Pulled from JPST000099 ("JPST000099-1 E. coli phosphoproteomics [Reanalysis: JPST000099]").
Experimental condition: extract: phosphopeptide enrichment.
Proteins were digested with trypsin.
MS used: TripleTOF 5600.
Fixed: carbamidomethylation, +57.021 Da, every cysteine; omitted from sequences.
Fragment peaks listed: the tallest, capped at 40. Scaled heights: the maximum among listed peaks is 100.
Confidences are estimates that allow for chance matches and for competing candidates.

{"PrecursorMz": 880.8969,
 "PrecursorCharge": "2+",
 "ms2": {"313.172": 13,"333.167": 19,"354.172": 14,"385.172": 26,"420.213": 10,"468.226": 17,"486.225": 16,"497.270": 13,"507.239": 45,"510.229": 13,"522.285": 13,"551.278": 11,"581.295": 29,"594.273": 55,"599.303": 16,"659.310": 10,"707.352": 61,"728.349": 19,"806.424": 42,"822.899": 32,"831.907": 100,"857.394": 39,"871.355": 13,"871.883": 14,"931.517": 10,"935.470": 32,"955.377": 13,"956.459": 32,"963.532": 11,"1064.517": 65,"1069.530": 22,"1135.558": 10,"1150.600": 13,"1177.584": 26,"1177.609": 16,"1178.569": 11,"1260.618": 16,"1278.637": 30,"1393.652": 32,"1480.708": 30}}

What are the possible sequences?
S(+79.97)LSDTLEEVLSSSGEK
Est. probability: 95%

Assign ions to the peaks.
420.213 y4; 507.239 y5; 594.273 y6; 707.352 y7; 806.424 y8; 935.470 y9; 1064.517 y10; 1177.584 y11; 1278.637 y12; 1393.652 y13; 1480.708 y14; 955.377 b8; 1260.618 y12-18; 385.172 b4-98; 486.225 b5-98; 599.303 b6-98; 728.349 b7-98; 857.394 b8-98; 956.459 b9-98; 1069.530 b10-98; 831.907 precursor-98^2; 871.883 precursor-18^2

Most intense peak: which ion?
m/z 831.907 is assigned as precursor-98^2, that is, the whole peptide after loss of phosphoric acid.